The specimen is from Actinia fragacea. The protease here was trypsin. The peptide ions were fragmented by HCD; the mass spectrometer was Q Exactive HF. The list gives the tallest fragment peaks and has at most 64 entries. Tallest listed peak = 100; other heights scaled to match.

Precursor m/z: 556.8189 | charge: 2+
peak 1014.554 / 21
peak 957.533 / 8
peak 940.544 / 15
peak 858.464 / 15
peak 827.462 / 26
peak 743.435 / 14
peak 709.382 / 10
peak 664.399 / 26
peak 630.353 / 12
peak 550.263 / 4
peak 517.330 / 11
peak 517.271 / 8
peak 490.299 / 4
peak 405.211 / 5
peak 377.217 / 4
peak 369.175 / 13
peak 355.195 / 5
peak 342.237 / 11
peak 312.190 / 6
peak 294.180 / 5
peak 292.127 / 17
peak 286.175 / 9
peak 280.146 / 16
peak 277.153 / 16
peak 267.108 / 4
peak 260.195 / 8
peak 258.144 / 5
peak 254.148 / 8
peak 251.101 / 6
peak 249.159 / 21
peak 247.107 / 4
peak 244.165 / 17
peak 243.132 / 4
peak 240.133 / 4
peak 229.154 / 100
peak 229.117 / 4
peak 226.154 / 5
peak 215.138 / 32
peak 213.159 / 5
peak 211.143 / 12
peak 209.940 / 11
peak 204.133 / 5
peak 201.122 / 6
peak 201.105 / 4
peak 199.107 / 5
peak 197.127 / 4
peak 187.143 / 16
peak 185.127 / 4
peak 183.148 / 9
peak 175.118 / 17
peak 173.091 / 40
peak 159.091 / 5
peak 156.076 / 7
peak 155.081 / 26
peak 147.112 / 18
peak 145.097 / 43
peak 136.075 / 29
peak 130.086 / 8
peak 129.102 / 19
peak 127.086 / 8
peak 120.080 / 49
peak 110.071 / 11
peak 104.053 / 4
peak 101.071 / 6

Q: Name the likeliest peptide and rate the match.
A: TALYFGSLIK (firm)

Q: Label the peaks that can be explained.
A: immonium F 120.080, y1-H2O 129.102, y1-NH3 130.086, immonium Y 136.075, a2 145.097, y1 147.112, b2-H2O 155.081, b2 173.091, internal GSL-H2O 240.133, internal GSL 258.144, y2 260.195, b3 286.175, internal FGS 292.127, internal FGSL 405.211, y5 517.330, y6 664.399, y7 827.462, y8 940.544

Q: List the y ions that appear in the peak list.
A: y1, y2, y5, y6, y7 and y8.